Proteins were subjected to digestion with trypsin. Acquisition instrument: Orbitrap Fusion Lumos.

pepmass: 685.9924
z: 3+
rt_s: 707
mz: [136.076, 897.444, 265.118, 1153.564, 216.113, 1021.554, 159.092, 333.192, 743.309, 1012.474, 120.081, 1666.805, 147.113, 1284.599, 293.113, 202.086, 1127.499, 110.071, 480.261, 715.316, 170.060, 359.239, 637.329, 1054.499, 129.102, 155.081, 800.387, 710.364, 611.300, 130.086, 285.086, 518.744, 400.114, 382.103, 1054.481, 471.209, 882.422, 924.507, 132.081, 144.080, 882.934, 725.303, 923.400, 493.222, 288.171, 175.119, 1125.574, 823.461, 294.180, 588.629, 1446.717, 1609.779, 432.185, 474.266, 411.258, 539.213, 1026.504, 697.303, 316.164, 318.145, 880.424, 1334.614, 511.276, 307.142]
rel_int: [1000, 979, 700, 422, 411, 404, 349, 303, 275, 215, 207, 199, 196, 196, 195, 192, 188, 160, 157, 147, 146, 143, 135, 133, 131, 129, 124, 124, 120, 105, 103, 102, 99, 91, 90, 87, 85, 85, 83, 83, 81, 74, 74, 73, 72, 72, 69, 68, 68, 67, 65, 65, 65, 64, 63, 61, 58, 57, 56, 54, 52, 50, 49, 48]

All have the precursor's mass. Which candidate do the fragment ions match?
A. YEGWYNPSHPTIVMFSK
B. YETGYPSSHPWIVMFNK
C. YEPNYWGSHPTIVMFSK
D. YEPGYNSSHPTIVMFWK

Candidate D, YEPGYNSSHPTIVMFWK. Matching the b and y ions to the spectrum gives 3 for A, 3 for B, 4 for C and 13 for D.

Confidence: firm
Assignments:
110.07 imm(H)
120.08 imm(F)
129.10 y(1)-H2O
130.09 y(1)-NH3
136.08 imm(Y)
147.11 y(1)
155.08 int(PG)
159.09 imm(W)
265.12 a(2)
293.11 b(2)
316.16 y(2)-NH3
318.15 int(PGY)
333.19 y(2)
411.26 int(PTIV)
432.19 int(PGYN)
480.26 y(3)
511.28 y(8)++
611.30 y(4)
710.36 y(5)
823.46 y(6)
924.51 y(7)
1021.55 y(8)
1446.72 y(12)
1609.78 y(13)
1666.81 y(14)